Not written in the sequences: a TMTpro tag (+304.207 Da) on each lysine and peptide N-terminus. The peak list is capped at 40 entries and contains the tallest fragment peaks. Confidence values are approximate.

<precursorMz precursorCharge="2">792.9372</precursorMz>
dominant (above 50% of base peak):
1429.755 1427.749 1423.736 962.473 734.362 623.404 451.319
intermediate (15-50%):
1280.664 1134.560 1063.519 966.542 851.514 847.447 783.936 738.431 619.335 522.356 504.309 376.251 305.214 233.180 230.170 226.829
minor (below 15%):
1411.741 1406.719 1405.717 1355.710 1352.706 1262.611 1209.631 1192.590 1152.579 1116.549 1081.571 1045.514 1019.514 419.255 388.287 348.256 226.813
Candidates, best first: {"AQDDLDTAK": "confident, 99%"}
Molecular formula: C55[13C]14H115N13[15N]4O24
Calculated mass: 1583.8652 Da
Explained intensity: 60%
Bond coverage: 8 of 8
Taxon: Bdellovibrio bacteriovorus
Precursor neutral mass: 1583.860 Da
What each peak is: b6+ = 962.473, y3+ = 623.404, b4+ = 734.362, y1+ = 451.319, b1+ = 376.251, b3+ = 619.335, y5+ = 851.514, y4+ = 738.431, y2+ = 522.356, whole tag = 305.214, b7+ = 1063.519, b8+ = 1134.560, b2+ = 504.309, precursor-H2O++ = 783.936, y6+ = 966.542, b5+ = 847.447, y8+ = 1209.631, a1+ = 348.256, y7+ = 1081.571, b8-H2O+ = 1116.549, b7-H2O+ = 1045.514, y8-NH3+ = 1192.590

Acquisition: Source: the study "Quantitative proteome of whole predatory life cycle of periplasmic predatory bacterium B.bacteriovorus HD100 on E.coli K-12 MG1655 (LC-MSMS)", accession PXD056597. Origin (species): Bdellovibrio bacteriovorus HD100. Sample conditions: strain: HD100 and K-12 MG1655; material: cell pellet; genotype: wild type; medium: Ca/HEPES buffer. Digestion was done with trypsin. MS used: Orbitrap Fusion Lumos.